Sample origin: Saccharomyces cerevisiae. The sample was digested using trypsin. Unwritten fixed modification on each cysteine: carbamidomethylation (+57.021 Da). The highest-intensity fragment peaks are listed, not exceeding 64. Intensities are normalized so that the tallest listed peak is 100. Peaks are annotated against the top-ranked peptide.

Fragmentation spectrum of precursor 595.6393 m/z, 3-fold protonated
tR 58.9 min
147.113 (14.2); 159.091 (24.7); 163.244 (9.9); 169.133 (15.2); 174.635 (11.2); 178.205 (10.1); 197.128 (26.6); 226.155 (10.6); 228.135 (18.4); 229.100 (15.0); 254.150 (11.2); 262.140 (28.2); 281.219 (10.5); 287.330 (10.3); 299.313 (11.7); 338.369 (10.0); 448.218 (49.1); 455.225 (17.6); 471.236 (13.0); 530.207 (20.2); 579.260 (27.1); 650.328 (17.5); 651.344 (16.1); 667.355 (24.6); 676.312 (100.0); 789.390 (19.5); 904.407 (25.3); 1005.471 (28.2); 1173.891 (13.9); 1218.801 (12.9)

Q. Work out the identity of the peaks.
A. 147.113 y1 +K | 262.140 y2 +D | 448.218 y3 +W | 579.260 y4 +M | 676.312 y5 +P | 789.390 y6 +L | 1005.471 y8 +TD | 228.135 b2 +IN | 471.236 b4 +WG | 667.355 b6 +PV | 650.328 b6-NH3 | 169.133 internal-PV-CO | 197.128 internal-PV | 229.100 internal-PM | 254.150 internal-GPV | 530.207 internal-PMWD | 159.091 immonium W

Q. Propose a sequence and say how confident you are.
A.
* INWGPVLTDLPMWDK (0.99)

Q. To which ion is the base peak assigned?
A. The identity of the m/z 676.312 peak is y5: the last 5 residues (PMWDK), charge 1+.

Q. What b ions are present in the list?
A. b2, b4 and b6.

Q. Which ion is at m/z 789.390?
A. m/z: 789.390 | Ion: y6 | Description: the last 6 residues (LPMWDK), charge 1+